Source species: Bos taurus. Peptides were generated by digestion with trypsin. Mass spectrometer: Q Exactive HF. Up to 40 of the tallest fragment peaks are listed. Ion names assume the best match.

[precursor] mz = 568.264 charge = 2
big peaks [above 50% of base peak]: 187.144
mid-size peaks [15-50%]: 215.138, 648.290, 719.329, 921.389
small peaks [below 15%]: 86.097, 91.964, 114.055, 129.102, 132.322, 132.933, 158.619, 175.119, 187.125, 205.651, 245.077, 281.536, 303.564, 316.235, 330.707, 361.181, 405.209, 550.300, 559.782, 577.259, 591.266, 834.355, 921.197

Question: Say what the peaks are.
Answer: 86.097 [imm. L/I], 175.119 [y(1)], 187.144 [a(2)], 215.138 [b(2)], 361.181 [y(3)], 591.266 [y(5)], 648.290 [y(6)], 719.329 [y(7)], 834.355 [y(8)], 921.389 [y(9)]

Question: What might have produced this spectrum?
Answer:
1) TLSDAGTEADR (confidence 99%)

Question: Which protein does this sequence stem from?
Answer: Platelet endothelial cell adhesion molecule (PECAM1, P51866), residues 650 to 660; number of other genes with the same peptide: 1.

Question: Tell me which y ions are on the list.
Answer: y1, y3, y5, y6, y7, y8 and y9.